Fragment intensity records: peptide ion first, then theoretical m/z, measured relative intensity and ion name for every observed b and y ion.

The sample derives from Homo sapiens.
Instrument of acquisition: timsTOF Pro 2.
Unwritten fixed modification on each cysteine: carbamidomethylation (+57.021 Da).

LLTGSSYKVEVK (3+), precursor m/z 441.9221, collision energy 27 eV
246.181, 45% (y2)
426.745, 30% (y7^2)
470.261, 20% (y8^2)
474.292, 24% (y4)
498.772, 100% (y9^2)
549.295, 40% (y10^2)
602.387, 63% (y5)
605.838, 67% (y11^2)
765.451, 48% (y6)
939.515, 22% (y8)
996.536, 21% (y9)

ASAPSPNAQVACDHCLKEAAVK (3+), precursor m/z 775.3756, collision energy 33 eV
230.114, 29% (b3)
246.181, 27% (y2)
388.255, 16% (y4)
414.198, 15% (b5)
511.251, 17% (b6)
517.298, 14% (y5)
528.287, 39% (y9^2)
585.800, 20% (y10^2)
696.331, 6% (b8)
701.334, 8% (y12^2)
750.869, 34% (y13^2)
814.898, 16% (y14^2)
824.390, 22% (b9)
850.416, 14% (y15^2)
955.964, 73% (y17^2)
968.936, 32% (b18^2)
999.480, 39% (y18^2)
1039.973, 26% (b20^2)
1048.007, 100% (y19^2)
1083.525, 48% (y20^2)
1401.661, 14% (y12)

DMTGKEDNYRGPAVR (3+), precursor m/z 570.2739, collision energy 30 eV
247.075, 19% (b2)
274.187, 15% (y2)
348.122, 4% (b3)
409.735, 14% (y7^2)
442.277, 16% (y4)
466.757, 100% (y8^2)
499.299, 24% (y5)
524.270, 13% (y9^2)
533.239, 8% (b5)
588.791, 46% (y10^2)
634.272, 8% (b11^2)
652.839, 62% (y11^2)
662.281, 8% (b6)
681.350, 41% (y12^2)
718.317, 8% (b13^2)
731.873, 52% (y13^2)
767.851, 4% (b14^2)
777.308, 16% (b7)
797.394, 17% (y14^2)
1047.533, 6% (y9)
1176.576, 10% (y10)

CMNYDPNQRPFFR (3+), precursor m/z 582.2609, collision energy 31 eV
292.078, 61% (b2)
469.256, 61% (y3)
531.286, 18% (y8^2)
566.309, 100% (y4)
588.799, 97% (y9^2)
670.331, 71% (y10^2)
727.352, 74% (y11^2)
1061.564, 32% (y8)